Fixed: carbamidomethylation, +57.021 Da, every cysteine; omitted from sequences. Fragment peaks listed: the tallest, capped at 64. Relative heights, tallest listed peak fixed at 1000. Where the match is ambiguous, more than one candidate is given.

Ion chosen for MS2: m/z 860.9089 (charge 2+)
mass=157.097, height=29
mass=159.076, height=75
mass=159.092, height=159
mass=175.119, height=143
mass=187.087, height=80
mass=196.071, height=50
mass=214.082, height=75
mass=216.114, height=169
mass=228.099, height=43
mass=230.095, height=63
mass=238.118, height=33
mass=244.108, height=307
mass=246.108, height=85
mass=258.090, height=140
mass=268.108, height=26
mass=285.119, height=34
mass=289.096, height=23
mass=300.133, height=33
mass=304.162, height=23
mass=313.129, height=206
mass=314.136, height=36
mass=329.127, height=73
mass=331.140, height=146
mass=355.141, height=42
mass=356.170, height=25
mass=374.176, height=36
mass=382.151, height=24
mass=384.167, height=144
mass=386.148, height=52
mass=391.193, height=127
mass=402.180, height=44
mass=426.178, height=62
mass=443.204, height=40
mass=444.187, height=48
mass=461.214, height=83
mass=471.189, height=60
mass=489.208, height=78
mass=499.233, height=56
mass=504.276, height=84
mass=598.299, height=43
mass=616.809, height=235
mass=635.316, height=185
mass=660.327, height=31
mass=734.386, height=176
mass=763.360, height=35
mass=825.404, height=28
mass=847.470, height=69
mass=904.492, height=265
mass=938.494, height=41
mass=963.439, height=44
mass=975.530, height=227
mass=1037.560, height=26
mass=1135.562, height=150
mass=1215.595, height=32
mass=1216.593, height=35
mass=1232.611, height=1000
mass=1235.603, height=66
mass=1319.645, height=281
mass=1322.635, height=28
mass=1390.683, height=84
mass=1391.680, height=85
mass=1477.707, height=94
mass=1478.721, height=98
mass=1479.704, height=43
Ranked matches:
* GWSASPCAGLVMLSER, probability 99%
Calculated mass: 1719.8073 Da
Precursor mass error: -2.3 ppm
Bonds covered: 14 of 15
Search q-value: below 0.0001
Protein match: Aminotransferase family protein (SPO1370, Q5LTP3)
Location: 198-213
Taxon: Ruegeria pomeroyi
Neutral mass: 1719.803 Da
Order not fixed by the main ion series: G1-W2
Annotation:
mz,ion
159.076,int SA
159.092,Imm-W
175.119,y1
216.114,a2
228.099,int SAS-H2O
230.095,int PC-CO
244.108,b2
246.108,int SAS
258.090,int PC
289.096,int CAG
304.162,y2
313.129,b3-H2O
329.127,int PCA
331.140,b3
384.167,b4-H2O
386.148,int PCAG
391.193,y3
402.180,b4
461.214,a5
489.208,b5
499.233,int PCAGL
504.276,y4
598.299,int PCAGLV
616.809,y11++
635.316,y5
660.327,y12++
734.386,y6
847.470,y7
904.492,y8
975.530,y9
1135.562,y10
1215.595,y11-NH3
1216.593,y11-NH3 M+1
1232.611,y11
1319.645,y12
1390.683,y13
1391.680,y13 M+1
1477.707,y14
1478.721,y14 M+1

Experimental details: Organisms in this study: Alteromonas macleodii and Ruegeria pomeroyi DSS-3. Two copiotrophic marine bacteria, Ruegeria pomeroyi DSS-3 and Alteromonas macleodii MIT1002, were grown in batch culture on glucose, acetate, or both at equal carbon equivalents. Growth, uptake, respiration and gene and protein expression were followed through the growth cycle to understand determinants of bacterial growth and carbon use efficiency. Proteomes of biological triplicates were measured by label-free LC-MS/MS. The sample: strain: DSS-3; material: cells; medium: acetate. The enzyme used for digestion was trypsin. Acquisition was done on Orbitrap Fusion.